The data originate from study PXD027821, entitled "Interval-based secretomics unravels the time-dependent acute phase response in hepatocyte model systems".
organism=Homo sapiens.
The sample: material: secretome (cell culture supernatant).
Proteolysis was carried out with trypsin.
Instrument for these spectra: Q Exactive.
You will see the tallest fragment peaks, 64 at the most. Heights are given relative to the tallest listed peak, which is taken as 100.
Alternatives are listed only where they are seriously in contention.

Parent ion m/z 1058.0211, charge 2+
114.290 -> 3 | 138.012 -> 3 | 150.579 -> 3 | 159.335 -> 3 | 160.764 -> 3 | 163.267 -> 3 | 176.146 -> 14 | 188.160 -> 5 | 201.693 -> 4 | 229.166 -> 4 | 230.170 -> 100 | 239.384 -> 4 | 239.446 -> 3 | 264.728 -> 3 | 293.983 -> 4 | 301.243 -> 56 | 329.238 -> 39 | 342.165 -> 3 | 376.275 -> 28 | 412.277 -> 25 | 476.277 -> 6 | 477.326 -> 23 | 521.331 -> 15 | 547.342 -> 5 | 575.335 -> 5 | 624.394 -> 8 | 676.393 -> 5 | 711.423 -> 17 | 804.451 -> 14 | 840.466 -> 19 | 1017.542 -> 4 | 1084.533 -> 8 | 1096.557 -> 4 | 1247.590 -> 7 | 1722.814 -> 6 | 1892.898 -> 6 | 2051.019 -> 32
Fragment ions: y1 +K[TMT6plex] at 376.28, y2 +T at 477.33, y3 +F at 624.39, y4 +S at 711.42, y5 +E at 840.47, y7 +ED at 1084.53, y8 +Y at 1247.59, b1 +[TMT6plex]-V at 329.24, b2 +M[Oxidation] at 476.28, y12-CH4SO at 1722.81, b2-CH4SO at 412.28, b3-CH4SO at 575.34, b7-CH4SO at 1096.56, a1 at 301.24, tag ion at 230.17
Possible peptides:
1) [TMT6plex]-VM[Oxidation]YTQYEDESFTK[TMT6plex], very high
Formula: C89[13C]8H145N17[15N]2O31S; Calculated mass: 2114.0284 Da; Intensity explained: 71%; Protein's organism: Homo sapiens; Measured neutral mass: 2114.028 Da